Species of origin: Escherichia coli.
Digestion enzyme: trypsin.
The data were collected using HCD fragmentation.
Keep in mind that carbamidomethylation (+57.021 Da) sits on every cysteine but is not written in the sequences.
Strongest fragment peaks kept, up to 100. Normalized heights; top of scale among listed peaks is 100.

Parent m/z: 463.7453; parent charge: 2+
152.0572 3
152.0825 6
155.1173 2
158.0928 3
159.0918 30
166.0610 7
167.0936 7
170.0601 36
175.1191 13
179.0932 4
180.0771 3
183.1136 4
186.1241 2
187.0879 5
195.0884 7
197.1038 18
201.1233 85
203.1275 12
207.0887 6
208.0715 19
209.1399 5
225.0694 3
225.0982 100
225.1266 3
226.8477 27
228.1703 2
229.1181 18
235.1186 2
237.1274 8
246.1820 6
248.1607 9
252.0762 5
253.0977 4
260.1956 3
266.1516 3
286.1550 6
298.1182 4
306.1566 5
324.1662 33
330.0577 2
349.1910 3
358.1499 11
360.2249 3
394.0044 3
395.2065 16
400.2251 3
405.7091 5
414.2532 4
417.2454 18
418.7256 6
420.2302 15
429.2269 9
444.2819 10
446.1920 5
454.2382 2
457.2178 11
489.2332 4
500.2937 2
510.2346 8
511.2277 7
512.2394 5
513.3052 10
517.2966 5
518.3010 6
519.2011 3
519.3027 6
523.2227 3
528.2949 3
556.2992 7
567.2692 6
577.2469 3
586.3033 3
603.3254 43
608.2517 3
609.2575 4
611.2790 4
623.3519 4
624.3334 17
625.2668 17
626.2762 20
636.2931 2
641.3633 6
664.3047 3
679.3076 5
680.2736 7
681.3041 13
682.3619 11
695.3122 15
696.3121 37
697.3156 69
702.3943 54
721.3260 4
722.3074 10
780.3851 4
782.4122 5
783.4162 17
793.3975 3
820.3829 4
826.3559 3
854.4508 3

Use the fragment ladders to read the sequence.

Precursor m/z 463.7453 at 2+ works out to 925.476 Da neutral mass.

y ions read from the C-terminal end; the starting point is water plus a proton (19.018):
y2 246.1820: +227.1642 = perhaps K + V (order unknown)
y3 360.2249: +114.0429 = N
y4 417.2454: +57.0205 = G
y5 603.3254: +186.0800 = W
y6 702.3943: +99.0689 = V
Taking the last y ion from MH+ leaves 224.09 = perhaps H + S (order unknown)

b series, read from the N-terminus, beginning at a proton (1.007):
b2 225.0982: +224.0909 = perhaps H + S (order unknown)
b3 324.1662: +99.0680 = V
b5 567.2692: +243.1030 = perhaps D + K, or D + Q, or E + N, or G + W (order unknown)
b6 681.3041: +114.0349 = N
b7 780.3851: +99.0810 = V
Gap between the last b ion and the whole peptide (MH+, less water): 128.09 = K

Reading, N- to C-terminus: (224.0909 Da)VWGNVK (unresolved stretches are given as masses).

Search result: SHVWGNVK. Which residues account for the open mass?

- SH: calculated 224.091, observed 224.0909
Peptide mass: 925.477 Da (calculated).

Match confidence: confident
Identified fragments: 225.0982 = b2 | 702.3943 = y6 | 603.3254 = y5 | 324.1662 = b3 | 159.0918 = immonium W | 197.1038 = a2 | 417.2454 = y4 | 420.2302 = y7^2 | 681.3041 = b6 | 358.1499 = internal WGN | 457.2178 = internal VWGN | 246.1820 = y2 | 207.0887 = b2-H2O | 567.2692 = b5 | 306.1566 = b3-H2O | 780.3851 = b7 | 360.2249 = y3 | 586.3033 = y5-NH3 | 228.1703 = y2-H2O